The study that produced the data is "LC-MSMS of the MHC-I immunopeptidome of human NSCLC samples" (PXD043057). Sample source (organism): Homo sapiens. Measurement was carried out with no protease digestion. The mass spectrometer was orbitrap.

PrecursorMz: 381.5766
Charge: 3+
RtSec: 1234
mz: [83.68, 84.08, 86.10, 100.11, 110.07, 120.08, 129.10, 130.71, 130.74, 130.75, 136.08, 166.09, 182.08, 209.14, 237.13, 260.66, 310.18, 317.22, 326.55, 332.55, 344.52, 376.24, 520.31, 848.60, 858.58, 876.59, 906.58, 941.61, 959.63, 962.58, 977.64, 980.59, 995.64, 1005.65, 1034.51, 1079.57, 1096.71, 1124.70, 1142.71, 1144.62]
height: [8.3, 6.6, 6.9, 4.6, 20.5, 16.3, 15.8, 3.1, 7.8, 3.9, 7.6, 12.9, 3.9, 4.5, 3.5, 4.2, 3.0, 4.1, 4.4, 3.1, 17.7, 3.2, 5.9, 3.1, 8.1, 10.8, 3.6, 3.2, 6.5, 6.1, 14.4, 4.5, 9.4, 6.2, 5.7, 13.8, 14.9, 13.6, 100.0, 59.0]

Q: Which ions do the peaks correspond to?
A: 166.09: y1 +F, 906.58: y7, 1005.65: y8 +V, 237.13: b2 +HV, 876.59: b7, 977.64: b8 +T, 858.58: b7-H2O, 959.63: b8-H2O, 209.14: a2, 848.60: a7, 1142.71: precursor, 84.08: imm K-NH3, 110.07: imm H, 120.08: imm F

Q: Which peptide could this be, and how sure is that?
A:
1. HVKRKKVTF: 99%